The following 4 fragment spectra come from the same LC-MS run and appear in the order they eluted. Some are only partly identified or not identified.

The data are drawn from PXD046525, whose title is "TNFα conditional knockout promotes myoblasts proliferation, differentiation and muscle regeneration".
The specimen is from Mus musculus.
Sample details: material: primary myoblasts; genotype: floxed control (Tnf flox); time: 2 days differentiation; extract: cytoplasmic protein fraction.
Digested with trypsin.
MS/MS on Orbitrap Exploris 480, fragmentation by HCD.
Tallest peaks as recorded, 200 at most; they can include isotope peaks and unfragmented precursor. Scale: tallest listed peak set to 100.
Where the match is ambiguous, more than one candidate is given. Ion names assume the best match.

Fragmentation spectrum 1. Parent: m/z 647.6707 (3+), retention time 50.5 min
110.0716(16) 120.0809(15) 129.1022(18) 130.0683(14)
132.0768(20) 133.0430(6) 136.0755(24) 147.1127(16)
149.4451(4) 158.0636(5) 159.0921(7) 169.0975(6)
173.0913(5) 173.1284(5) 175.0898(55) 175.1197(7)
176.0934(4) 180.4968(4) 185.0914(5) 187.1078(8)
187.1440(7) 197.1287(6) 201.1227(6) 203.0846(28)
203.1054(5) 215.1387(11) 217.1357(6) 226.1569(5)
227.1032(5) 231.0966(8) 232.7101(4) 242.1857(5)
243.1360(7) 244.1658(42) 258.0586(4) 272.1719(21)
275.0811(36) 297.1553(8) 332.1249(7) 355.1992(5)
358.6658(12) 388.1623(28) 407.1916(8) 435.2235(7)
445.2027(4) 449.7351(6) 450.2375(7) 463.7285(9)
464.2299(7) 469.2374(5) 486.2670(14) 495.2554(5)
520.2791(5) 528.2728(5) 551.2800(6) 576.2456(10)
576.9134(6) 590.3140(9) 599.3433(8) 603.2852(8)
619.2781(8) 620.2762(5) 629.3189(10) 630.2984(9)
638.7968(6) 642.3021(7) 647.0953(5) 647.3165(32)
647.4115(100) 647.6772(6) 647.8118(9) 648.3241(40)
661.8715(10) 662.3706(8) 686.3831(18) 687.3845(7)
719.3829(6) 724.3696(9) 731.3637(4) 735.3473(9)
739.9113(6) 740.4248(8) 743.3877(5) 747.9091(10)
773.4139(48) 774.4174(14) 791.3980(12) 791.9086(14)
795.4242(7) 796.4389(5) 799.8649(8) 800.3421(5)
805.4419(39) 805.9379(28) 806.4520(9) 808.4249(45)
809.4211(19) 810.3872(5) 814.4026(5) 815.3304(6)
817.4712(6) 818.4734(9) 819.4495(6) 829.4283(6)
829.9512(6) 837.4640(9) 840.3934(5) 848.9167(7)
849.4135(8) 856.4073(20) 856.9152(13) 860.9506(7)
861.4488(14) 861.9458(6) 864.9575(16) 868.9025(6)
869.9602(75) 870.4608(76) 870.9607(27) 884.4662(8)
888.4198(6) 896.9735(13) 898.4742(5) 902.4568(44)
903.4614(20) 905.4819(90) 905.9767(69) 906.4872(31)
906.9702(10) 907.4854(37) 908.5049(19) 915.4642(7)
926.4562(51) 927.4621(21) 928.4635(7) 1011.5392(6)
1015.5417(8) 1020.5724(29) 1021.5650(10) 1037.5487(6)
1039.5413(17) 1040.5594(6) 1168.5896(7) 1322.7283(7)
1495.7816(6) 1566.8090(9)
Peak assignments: 905.48 y16²⁺, 870.46 y15²⁺+i, 869.96 y15²⁺, 905.98 y16²⁺+i, 175.09 a2, 926.46 b8, 773.41 y7, 902.46 y8, 244.17 y2, 805.44 y14²⁺, 203.08 b2, 805.94 y14²⁺+i, 870.96 y15²⁺+2i, 927.46 b8+i, 903.46 y8+i, 129.10 y1-H2O, 686.38 y6, 1039.54 b9, 147.11 y1, 861.45 y15-NH3²⁺, 486.27 y4, 774.42 y7+i, 896.97 y16-NH3²⁺, 358.67 b6²⁺, 215.14 internal IE-CO, 661.87 y12²⁺, 463.73 b8²⁺, 407.19 b7²⁺, 619.28 b5, 599.34 y5, 1015.54 y9, 662.37 y12²⁺+i, 849.41 b15²⁺, 687.38 y6+i, 332.12 b3, 1322.73 y12, 928.46 b8+2i, 860.95 y15-H2O²⁺, 464.23 b8²⁺+i, 1168.59 b10, 243.14 internal IE, 201.12 internal SI, 861.95 y15-NH3²⁺+i, 739.91 y13²⁺, 469.24 y4-NH3, 620.28 b5+i, 173.13 internal SI-CO, 796.44 y14-H2O²⁺, 520.28 b9²⁺, 226.16 y2-H2O, 355.20 y3-NH3, 176.09 a2+i
Peptide: MAEMRPPLIESSINQPK (prob. 0.99)
Chemical formula: C83H141N23O26S2; Bond coverage: 15 of 16; Organism: Mus musculus

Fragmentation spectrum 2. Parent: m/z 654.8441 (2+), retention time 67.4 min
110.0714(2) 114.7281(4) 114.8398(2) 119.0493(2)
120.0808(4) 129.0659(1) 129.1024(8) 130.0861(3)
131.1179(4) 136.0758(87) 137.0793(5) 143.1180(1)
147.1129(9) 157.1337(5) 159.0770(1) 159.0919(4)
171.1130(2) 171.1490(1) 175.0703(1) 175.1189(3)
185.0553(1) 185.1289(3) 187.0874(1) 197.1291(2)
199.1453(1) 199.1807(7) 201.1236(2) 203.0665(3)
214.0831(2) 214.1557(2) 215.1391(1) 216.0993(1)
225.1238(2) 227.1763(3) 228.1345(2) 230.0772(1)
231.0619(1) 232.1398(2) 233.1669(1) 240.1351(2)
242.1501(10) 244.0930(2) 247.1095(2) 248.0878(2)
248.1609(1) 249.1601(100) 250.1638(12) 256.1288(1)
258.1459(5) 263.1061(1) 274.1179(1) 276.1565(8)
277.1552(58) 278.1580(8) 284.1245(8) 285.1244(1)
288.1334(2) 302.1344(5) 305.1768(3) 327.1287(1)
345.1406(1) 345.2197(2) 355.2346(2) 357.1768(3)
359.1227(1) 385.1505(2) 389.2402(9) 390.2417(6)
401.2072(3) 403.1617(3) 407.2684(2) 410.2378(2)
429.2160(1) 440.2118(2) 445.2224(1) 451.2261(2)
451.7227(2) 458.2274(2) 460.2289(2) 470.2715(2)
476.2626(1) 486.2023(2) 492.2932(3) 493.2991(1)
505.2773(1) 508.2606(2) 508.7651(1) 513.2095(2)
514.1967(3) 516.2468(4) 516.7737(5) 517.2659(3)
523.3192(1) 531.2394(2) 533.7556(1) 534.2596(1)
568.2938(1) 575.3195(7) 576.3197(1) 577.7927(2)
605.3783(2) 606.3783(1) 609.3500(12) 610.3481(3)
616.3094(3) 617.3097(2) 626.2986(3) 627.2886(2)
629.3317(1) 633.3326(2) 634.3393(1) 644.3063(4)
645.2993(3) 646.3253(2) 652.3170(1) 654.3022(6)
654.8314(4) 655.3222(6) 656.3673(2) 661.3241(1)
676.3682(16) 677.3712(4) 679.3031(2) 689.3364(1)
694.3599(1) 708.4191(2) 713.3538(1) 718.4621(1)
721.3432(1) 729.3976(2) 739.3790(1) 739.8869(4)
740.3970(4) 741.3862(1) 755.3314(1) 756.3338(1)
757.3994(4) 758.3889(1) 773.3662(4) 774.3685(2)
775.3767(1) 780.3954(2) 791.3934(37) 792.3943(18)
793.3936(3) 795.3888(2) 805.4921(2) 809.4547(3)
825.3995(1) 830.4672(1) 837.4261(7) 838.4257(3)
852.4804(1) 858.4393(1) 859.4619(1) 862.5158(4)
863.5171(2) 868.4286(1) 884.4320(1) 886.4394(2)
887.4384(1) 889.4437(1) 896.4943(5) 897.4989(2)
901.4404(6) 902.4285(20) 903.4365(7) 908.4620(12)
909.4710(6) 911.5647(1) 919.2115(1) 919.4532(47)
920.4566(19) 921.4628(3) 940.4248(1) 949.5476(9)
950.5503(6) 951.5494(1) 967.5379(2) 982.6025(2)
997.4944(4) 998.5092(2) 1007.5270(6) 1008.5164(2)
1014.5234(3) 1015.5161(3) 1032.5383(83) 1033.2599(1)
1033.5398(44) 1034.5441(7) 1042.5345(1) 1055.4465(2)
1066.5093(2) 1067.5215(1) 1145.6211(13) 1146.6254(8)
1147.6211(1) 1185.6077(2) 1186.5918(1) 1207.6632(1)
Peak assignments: 249.16 a2, 136.08 Y immonium, 1032.54 y8, 277.16 b2, 919.45 y7, 1033.54 y8+i, 791.39 y6, 920.46 y7+i, 792.39 y6+i, 676.37 y5, 1145.62 y9, 250.16 a2+i, 242.15 internal LQ, 147.11 y1, 389.24 y3, 278.16 b2+i, 129.10 y1-H2O, 276.16 y2, 1146.63 y9+i, 1034.54 y8+2i, 199.18 internal LL-CO, 575.32 y4, 901.44 y7-H2O, 137.08 Y immonium+i, 258.15 y2-H2O, 516.77 y8²⁺, 159.09 W immonium, 677.37 y5+i, 516.25 internal DTWL, 130.09 y1-NH3, 357.18 internal LQD, 921.46 y7+2i, 403.16 internal DTW, 1014.52 y8-H2O, 227.18 internal LL, 793.39 y6+2i, 214.16 internal LQ-CO, 385.15 internal DTW-H2O, 355.23 internal LLQ, 460.23 y7²⁺, 451.23 y7-H2O²⁺, 458.23 internal LQDT, 244.09 internal QD, 288.13 internal TW, 508.26 y8-NH3²⁺, 576.32 y4+i, 508.77 y8-NH3²⁺+i, 429.22 internal WLE, 327.13 internal QDT-H2O, 1147.62 y9+2i, 216.10 internal QD-CO, 345.14 internal QDT
Peptide: YLLQDTWLEK (prob. 0.99)
Chemical formula: C62H93N13O18; Bond coverage: 9 of 9; Organism: Mus musculus

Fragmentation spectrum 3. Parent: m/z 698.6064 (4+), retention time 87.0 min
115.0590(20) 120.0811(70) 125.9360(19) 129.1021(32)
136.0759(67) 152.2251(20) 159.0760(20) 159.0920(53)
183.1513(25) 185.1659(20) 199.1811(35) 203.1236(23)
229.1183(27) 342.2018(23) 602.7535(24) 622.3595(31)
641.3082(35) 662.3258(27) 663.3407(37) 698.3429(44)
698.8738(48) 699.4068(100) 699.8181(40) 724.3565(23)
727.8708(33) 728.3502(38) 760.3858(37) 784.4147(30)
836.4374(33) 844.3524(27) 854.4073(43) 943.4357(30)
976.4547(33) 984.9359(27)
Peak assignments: 136.08 Y immonium, 854.41 b8, 663.34 y11²⁺, 641.31 b6, 836.44 y7, 129.10 y1-H2O, 622.36 y5
Peptide: NPNAMLVNLEEGLAPTYQDVLYQAK (prob. 0.60)

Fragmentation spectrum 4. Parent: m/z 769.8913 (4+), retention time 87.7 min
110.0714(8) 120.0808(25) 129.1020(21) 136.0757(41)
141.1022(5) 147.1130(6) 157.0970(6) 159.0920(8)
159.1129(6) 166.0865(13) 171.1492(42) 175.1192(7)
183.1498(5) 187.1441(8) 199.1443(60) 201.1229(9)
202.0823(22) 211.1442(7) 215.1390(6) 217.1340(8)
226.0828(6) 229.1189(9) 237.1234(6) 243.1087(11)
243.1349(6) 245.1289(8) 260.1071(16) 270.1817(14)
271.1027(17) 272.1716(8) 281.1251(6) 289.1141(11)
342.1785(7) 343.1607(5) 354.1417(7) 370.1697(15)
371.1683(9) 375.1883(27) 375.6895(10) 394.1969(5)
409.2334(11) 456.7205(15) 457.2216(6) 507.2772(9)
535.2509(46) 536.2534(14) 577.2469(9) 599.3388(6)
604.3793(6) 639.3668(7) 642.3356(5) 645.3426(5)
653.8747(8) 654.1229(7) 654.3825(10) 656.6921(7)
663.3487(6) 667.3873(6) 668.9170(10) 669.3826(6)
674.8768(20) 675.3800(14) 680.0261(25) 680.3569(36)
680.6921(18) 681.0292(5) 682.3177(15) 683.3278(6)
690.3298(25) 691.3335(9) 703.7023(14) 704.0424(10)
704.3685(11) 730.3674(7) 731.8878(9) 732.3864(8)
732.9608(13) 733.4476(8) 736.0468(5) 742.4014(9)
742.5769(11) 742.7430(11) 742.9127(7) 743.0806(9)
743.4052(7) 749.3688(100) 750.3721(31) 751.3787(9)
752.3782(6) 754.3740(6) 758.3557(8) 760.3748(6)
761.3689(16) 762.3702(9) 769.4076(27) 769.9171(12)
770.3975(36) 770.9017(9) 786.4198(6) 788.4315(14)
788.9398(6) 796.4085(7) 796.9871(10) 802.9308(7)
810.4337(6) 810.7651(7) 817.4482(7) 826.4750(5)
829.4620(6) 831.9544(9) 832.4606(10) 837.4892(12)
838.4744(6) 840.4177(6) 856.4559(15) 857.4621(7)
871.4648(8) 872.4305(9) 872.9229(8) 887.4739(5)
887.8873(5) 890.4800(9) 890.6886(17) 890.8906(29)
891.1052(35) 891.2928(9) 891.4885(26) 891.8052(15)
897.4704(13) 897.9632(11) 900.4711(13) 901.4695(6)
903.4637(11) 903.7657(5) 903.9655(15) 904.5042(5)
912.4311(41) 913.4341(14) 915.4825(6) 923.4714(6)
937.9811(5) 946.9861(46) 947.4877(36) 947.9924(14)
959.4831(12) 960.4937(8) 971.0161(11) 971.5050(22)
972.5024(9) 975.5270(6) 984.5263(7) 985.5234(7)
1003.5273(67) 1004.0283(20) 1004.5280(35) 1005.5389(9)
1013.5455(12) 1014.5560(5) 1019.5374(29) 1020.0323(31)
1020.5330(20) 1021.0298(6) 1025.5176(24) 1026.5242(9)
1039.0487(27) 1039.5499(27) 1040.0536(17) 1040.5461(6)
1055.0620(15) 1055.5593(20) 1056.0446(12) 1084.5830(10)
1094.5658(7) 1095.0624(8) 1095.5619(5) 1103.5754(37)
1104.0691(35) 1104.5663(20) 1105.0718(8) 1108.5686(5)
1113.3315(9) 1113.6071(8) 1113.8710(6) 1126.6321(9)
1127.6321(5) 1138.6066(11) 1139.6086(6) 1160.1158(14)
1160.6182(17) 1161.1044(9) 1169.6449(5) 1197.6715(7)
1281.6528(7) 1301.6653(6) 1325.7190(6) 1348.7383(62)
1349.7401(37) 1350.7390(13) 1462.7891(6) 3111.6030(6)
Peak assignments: 1003.53 y17²⁺, 946.99 y16²⁺, 1103.58 y19²⁺, 947.49 y16²⁺+i, 1104.07 y19²⁺+i, 1004.53 y17²⁺+2i, 1039.55 y18²⁺+i, 1039.05 y18²⁺, 202.08 b2, 1104.57 y19²⁺+2i, 1004.03 y17²⁺+i, 1160.62 y20²⁺+i, 1040.05 y18²⁺+2i, 271.10 b3-H2O, 370.17 b4-H2O, 903.97 y15²⁺+i, 1160.12 y20²⁺, 947.99 y16²⁺+2i, 788.43 y13²⁺, 837.49 y7, 903.46 y15²⁺, 289.11 b3, 731.89 y12²⁺, 732.39 y12²⁺+i, 1105.07 y19²⁺+3i, 1095.06 y19-H2O²⁺+i, 758.36 b7, 110.07 H immonium, 175.12 y1, 1094.57 y19-H2O²⁺, 1325.72 y11, 667.39 y5, 1040.55 y18²⁺+3i, 663.35 y11²⁺, 788.94 y13²⁺+i, 1462.79 y12, 937.98 y16-H2O²⁺, 1095.56 y19-H2O²⁺+2i, 736.05 y19³⁺
Peptide: SNSVQNQIEAISTEIHNC[Carbamidomethyl]TLGIEHLLR (prob. 0.90)
Chemical formula: C129H214N40O45S; Bond coverage: 14 of 26; Organism: Mus musculus